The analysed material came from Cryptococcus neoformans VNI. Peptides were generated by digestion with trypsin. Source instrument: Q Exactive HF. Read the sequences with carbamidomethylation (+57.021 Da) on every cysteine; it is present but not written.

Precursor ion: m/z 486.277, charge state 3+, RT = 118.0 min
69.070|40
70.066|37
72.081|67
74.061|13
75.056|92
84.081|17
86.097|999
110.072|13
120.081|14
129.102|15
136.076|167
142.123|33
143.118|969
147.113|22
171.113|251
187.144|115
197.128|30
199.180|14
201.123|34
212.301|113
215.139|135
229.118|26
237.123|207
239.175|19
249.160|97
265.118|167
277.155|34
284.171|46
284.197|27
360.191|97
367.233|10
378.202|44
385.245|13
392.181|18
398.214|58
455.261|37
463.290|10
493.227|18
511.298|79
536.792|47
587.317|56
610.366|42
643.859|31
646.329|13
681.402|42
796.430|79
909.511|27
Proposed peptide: GIITYIDAVLNHK
Conf.: near certain, 99%
Could also be: n/a
Modifications: none
Molecular formula: C67H109N17O19
Share of listed intensity explained: 92%
Cleavages seen: 11 of 12
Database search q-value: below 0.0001
Species: Cryptococcus neoformans
Observed mass: 1455.809 Da
Order taken from the database: G1-I2
Matched peaks: imm. V at 72.08 | y1++ at 74.06 | imm. K-NH3 at 84.08 | imm. L/I at 86.10 | imm. H at 110.07 | y1-H2O at 129.10 | imm. Y at 136.08 | a2 at 143.12 | y1 at 147.11 | b2 at 171.11 | internal-IT-CO at 187.14 | internal-IT-H2O at 197.13 | internal-ID-CO at 201.12 | internal-IT at 215.14 | internal-ID at 229.12 | internal-TY-CO at 237.12 | internal-YI-CO at 249.16 | internal-TY at 265.12 | internal-YI at 277.16 | y2 at 284.17 | b3 at 284.20 | internal-ITY-H2O at 360.19 | b4-H2O at 367.23 | internal-ITY at 378.20 | b4 at 385.25 | internal-YID at 392.18 | y3 at 398.21 | y8++ at 455.26 | internal-TYID at 493.23 | y4 at 511.30 | y9++ at 536.79 | y10++ at 587.32 | y5 at 610.37 | y11++ at 643.86 | y6 at 681.40 | y7 at 796.43 | y8 at 909.51